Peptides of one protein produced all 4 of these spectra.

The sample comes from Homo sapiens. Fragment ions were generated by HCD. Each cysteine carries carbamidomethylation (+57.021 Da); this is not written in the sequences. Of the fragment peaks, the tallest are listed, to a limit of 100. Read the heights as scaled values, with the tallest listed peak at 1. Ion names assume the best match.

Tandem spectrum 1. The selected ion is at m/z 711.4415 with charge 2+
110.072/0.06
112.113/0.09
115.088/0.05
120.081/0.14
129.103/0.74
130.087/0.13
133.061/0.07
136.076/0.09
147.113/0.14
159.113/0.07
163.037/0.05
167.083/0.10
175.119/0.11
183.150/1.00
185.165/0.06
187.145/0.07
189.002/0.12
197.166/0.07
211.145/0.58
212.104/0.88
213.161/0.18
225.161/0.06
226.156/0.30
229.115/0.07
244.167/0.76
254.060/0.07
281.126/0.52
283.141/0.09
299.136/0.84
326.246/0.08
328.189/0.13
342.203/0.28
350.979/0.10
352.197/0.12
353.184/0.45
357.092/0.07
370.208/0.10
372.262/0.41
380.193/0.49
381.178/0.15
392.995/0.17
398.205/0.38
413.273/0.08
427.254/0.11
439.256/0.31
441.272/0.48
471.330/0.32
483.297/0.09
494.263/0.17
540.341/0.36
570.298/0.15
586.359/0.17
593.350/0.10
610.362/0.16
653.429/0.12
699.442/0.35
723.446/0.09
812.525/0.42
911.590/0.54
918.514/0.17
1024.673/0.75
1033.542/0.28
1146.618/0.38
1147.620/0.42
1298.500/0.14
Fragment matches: 129.103 = y1-H2O; 130.087 = y1-NH3; 147.113 = y1; 185.165 = int. VL-CO; 212.104 = b2; 213.161 = int. VL; 226.156 = y2-H2O; 244.167 = y2; 281.126 = b3-H2O; 299.136 = b3; 326.246 = int. LVI; 328.189 = int. IDV; 342.203 = int. IID; 370.208 = a4; 372.262 = y3; 380.193 = b4-H2O; 381.178 = b4-NH3; 398.205 = b4; 441.272 = int. VIID; 471.330 = y4; 494.263 = b5-NH3; 586.359 = y5; 610.362 = b6; 699.442 = y6; 723.446 = b7; 812.525 = y7; 911.590 = y8; 1024.673 = y9
Proposed sequence: PNSVLVIIDVKPK [very strong]

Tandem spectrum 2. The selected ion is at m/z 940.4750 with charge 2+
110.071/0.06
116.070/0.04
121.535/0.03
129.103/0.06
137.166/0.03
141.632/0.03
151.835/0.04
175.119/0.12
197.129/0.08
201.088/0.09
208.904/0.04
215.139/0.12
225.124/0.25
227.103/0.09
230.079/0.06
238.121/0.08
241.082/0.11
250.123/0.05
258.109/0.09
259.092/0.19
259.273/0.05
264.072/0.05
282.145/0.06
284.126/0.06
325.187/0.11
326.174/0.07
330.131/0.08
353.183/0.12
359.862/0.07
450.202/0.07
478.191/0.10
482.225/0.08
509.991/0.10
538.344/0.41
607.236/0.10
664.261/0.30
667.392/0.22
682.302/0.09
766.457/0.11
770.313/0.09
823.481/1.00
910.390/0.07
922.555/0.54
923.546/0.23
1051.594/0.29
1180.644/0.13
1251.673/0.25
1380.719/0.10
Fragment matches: 110.071 = immonium H; 175.119 = y1; 201.088 = int. AE; 215.139 = a2; 225.124 = b2-H2O; 241.082 = int. EE-H2O; 258.109 = int. GAE; 259.092 = int. EE; 282.145 = b3-H2O; 330.131 = int. AEE; 353.183 = b4-H2O; 482.225 = b5-H2O; 538.344 = y4; 667.392 = y5; 682.302 = b7-H2O; 766.457 = y6; 823.481 = y7; 922.555 = y8; 1051.594 = y9; 1180.644 = y10; 1251.673 = y11; 1380.719 = y12
Proposed sequence: EIGAEEAEEVGVEHLLR [very strong]

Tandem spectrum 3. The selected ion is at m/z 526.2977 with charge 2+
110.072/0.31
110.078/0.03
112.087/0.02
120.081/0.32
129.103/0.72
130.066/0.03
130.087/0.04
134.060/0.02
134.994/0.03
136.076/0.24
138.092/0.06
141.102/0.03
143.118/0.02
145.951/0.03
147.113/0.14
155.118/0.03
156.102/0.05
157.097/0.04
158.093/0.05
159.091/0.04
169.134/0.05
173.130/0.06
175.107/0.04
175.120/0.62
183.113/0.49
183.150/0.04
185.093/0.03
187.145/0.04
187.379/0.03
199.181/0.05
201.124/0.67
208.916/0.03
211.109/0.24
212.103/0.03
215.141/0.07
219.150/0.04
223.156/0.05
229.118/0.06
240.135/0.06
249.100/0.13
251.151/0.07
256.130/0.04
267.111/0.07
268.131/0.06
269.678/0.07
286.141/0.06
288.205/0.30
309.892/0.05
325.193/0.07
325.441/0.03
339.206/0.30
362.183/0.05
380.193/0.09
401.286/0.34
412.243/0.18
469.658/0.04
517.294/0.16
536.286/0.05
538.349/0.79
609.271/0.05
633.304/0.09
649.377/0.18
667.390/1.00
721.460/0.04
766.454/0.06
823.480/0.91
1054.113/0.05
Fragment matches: 110.072 = immonium H; 112.087 = immonium R-NH3; 129.103 = int. VG-CO; 157.097 = int. VG; 158.093 = y1-NH3; 175.120 = y1; 201.124 = a2; 211.109 = b2-H2O; 223.156 = int. HL-CO; 229.118 = b2; 249.100 = int. EH-H2O; 251.151 = int. HL; 267.111 = int. EH; 268.131 = b3-H2O; 269.678 = y4 2+; 286.141 = b3; 288.205 = y2; 325.193 = y5-H2O 2+; 362.183 = int. EHL-H2O; 380.193 = int. EHL; 401.286 = y3; 412.243 = y7 2+; 517.294 = precursor-H2O 2+; 538.349 = y4; 633.304 = b6-H2O; 649.377 = y5-H2O; 667.390 = y5; 766.454 = y6; 823.480 = y7
Proposed sequence: EVGVEHLLR [very strong]

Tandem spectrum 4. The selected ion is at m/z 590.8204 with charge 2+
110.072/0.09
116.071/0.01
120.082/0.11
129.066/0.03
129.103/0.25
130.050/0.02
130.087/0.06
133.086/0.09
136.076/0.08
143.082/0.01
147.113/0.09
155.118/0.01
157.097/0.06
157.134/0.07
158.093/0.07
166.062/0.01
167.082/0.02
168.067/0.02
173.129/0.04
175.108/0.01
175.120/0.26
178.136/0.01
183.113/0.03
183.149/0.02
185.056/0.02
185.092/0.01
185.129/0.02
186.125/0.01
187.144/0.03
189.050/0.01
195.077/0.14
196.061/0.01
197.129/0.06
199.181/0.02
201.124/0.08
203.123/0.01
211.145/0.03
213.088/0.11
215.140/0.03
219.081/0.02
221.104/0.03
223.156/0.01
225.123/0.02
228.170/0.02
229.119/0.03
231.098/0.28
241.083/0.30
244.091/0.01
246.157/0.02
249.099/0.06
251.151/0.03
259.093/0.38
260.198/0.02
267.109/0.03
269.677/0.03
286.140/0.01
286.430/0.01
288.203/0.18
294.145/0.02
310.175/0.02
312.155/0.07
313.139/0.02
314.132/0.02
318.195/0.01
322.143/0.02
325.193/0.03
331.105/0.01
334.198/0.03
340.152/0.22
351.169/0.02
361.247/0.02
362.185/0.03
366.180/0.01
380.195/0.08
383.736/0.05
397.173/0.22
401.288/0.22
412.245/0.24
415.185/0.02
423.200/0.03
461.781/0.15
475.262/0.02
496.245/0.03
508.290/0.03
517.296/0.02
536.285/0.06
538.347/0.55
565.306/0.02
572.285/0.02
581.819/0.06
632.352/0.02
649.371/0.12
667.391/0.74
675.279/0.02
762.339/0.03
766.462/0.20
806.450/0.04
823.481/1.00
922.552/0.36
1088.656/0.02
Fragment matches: 110.072 = immonium H; 129.103 = int. VG-CO; 157.097 = int. VG; 158.093 = y1-NH3; 175.120 = y1; 201.124 = int. EV-CO; 223.156 = int. HL-CO; 229.119 = int. EV; 231.098 = a2; 241.083 = b2-H2O; 249.099 = int. EH-H2O; 251.151 = int. HL; 259.093 = b2; 267.109 = int. EH; 286.140 = int. EVG; 288.203 = y2; 325.193 = y5-H2O 2+; 334.198 = y5 2+; 340.152 = b3-H2O; 362.185 = int. EHL-H2O; 366.180 = int. VEH; 380.195 = int. EHL; 383.736 = y6 2+; 397.173 = b4-H2O; 401.288 = y3; 412.245 = y7 2+; 415.185 = b4; 423.200 = int. GVEH; 461.781 = y8 2+; 496.245 = b5-H2O; 517.296 = y9-H2O 2+; 538.347 = y4; 581.819 = precursor-H2O 2+; 667.391 = y5; 762.339 = b7-H2O; 766.462 = y6; 806.450 = y7-NH3; 823.481 = y7; 922.552 = y8
Proposed sequence: EEVGVEHLLR [very strong]

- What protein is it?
  26S proteasome non-ATPase regulatory subunit 7 (PSMD7, P51665).

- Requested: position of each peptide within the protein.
  PNSVLVIIDVKPK (117-129), EIGAEEAEEVGVEHLLR (161-177), EEVGVEHLLR (168-177), EVGVEHLLR (169-177).

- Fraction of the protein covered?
  Coverage = 30/324 residues = 9%.